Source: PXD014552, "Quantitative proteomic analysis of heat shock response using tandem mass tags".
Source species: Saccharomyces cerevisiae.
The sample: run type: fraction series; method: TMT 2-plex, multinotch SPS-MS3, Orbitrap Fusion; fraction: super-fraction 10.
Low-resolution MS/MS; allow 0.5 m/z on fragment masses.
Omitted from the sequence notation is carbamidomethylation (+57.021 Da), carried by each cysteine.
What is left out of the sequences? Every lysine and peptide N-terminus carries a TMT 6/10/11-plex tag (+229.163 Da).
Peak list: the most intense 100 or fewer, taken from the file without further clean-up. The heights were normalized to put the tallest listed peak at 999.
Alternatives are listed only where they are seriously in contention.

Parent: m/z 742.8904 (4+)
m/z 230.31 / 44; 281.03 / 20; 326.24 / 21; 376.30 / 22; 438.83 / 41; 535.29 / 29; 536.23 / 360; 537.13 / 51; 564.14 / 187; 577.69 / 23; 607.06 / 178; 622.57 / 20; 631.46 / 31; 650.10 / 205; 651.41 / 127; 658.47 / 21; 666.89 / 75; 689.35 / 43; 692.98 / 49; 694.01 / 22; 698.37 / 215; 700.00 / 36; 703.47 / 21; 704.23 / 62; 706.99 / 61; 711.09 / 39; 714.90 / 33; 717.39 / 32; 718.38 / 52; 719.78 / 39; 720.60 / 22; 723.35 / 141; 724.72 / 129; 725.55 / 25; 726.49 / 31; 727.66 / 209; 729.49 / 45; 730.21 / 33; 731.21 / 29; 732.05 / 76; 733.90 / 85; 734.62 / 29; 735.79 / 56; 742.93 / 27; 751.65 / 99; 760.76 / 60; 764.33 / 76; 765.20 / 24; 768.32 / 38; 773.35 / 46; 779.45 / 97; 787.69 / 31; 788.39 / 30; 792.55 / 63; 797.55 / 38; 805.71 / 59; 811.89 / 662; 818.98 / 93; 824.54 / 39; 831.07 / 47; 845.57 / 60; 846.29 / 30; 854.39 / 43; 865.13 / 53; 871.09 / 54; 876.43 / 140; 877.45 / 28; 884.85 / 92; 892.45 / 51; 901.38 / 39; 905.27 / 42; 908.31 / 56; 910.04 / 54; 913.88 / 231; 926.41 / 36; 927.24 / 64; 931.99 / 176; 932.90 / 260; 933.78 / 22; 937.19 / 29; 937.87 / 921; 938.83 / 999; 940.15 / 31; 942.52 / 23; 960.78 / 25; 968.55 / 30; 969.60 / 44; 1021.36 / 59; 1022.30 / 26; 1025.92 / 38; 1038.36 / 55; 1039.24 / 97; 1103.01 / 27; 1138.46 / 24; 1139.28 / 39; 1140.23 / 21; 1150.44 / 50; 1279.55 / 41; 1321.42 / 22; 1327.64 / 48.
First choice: SYNGLQEEEKATQRPQDCK
Confidence: near certain, 99%
Next best: none close
Formula: C117[13C]12H209N32[15N]3O42S
Error: -0.1 ppm
Share of listed intensity explained: 33%
Order taken from the database: Y2-L5, A11-R14, Q16-D17
Assignments: 376.30 -> y1 | 536.23 -> y2 | 537.13 -> y2+i | 564.14 -> y10³⁺ | 607.06 -> y11³⁺ | 650.10 -> y12³⁺ | 651.41 -> y3 or b4 | 666.89 -> y9²⁺ | 698.37 -> b14³⁺ | 764.33 -> b5 | 765.20 -> b5+i | 779.45 -> y4 | 811.89 -> b17³⁺ | 818.98 -> b10²⁺ | 876.43 -> y5 | 877.45 -> y5+i | 884.85 -> y18³⁺ | 892.45 -> b6 | 910.04 -> y11²⁺ | 1039.24 -> y13²⁺ | 1279.55 -> b9